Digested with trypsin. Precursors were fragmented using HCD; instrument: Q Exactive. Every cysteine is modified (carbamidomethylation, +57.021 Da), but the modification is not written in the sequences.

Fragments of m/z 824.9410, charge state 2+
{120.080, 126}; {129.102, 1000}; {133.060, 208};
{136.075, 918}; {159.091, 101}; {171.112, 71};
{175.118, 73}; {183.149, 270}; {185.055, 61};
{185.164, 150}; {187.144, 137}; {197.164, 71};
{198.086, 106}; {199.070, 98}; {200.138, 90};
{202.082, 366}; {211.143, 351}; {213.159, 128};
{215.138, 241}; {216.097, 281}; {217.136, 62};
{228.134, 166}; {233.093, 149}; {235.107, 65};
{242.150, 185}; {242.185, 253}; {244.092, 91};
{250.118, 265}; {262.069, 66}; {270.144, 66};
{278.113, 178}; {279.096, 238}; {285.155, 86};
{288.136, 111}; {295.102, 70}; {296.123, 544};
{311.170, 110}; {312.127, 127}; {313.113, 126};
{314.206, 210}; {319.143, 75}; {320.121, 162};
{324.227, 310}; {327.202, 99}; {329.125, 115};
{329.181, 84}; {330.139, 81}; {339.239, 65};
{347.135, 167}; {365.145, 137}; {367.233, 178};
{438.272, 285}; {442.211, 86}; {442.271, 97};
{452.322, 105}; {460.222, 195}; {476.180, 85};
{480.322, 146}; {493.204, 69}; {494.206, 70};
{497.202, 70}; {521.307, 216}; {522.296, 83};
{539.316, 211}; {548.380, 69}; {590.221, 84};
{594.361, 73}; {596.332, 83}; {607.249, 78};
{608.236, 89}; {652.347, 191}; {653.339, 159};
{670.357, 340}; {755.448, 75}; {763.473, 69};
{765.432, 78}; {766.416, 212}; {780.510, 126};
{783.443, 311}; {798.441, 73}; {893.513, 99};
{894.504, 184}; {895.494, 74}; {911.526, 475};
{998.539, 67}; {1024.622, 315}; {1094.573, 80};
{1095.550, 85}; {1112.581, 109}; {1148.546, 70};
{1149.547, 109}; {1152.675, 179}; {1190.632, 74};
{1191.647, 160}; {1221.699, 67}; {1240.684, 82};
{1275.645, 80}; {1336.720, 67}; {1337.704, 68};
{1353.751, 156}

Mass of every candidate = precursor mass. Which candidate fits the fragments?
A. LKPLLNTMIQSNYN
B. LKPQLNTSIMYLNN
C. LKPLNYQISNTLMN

Best fit: A
How many b and y ions does each candidate match? 10 for A, 3 for B and 4 for C.

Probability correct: 98%
Matched peaks:
ion	m/z
y1	133.060
imm Y	136.075
b2	242.185
y2-H2O	278.113
y2-NH3	279.096
y2	296.123
LNT-H2O internal	311.170
QSN-H2O internal	312.127
PLL internal	324.227
NTM-H2O internal	329.125
LNT internal	329.181
QSN internal	330.139
b3	339.239
NTM internal	347.135
SNY internal	365.145
PLLN internal	438.272
b4	452.322
LNTM internal	460.222
QSNY internal	493.204
y4	497.202
PLLNT internal	539.316
b5-NH3	548.380
y5-H2O	607.249
y5-NH3	608.236
PLLNTM internal	670.357
b7-NH3	763.473
b8-NH3	894.504
b8	911.526
b9	1024.622
b10	1152.675
b11-H2O	1221.699
b12-NH3	1336.720
b12	1353.751